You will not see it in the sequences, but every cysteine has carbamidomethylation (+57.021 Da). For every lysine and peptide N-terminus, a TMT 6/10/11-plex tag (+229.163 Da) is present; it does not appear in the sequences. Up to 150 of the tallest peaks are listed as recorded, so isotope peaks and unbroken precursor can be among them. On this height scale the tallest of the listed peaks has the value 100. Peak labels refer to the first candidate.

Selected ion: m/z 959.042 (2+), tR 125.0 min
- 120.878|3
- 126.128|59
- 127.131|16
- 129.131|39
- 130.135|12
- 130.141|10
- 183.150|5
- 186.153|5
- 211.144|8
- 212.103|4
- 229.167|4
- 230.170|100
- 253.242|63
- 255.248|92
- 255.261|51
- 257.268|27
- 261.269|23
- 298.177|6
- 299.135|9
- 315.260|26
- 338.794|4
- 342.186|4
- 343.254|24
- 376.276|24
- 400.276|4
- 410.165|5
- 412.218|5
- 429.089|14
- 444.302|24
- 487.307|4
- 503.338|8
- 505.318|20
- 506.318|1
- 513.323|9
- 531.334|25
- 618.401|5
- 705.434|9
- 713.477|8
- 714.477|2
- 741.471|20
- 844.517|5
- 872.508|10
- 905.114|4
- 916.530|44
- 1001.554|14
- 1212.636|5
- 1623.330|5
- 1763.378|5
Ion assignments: {"126.13": "reporter ion", "127.13": "reporter ion", "129.13": "reporter ion", "130.14": "reporter ion", "130.14": "reporter ion", "230.17": "tag ion", "298.18": "internal SPL", "299.14": "internal PNS", "315.26": "a_1", "342.19": "internal PLM", "343.25": "b_1", "376.28": "y_1", "412.22": "internal PNSI", "444.30": "b_2", "487.31": "y_2-H2O", "503.34": "a_3", "505.32": "y_2", "506.32": "y_2 13C", "513.32": "b_3-H2O", "531.33": "b_3", "618.40": "y_3", "705.43": "y_4", "713.48": "a_5", "714.48": "a_5 13C", "741.47": "b_5", "844.52": "a_6", "872.51": "b_6", "916.53": "y_6", "1001.55": "b_7"}
Peptide call: ITSPLMEPNSIEK
Probability: 99%
Lower-ranked matches: none in contention
Chemical formula: C79[13C]8H147N17[15N]2O26S | Explained intensity: 62% | Bonds covered: 10 of 12 | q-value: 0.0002 | Source protein: Proteasome subunit alpha type (A0A3Q2GCS9) | Protein positions: 54-66 | Species: Cyprinodon variegatus

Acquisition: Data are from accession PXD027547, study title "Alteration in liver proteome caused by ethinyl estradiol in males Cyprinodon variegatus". Taxonomy: Cyprinodon variegatus. Experimental condition: run type: fraction series; material: liver; sex: male; TMT mix: 5 ethinyl estradiol 100 ng/L pools and 5 solvent control (DMSO) pools; time: 7 days exposure. Proteolysis: trypsin. Instrument | LTQ Orbitrap Elite.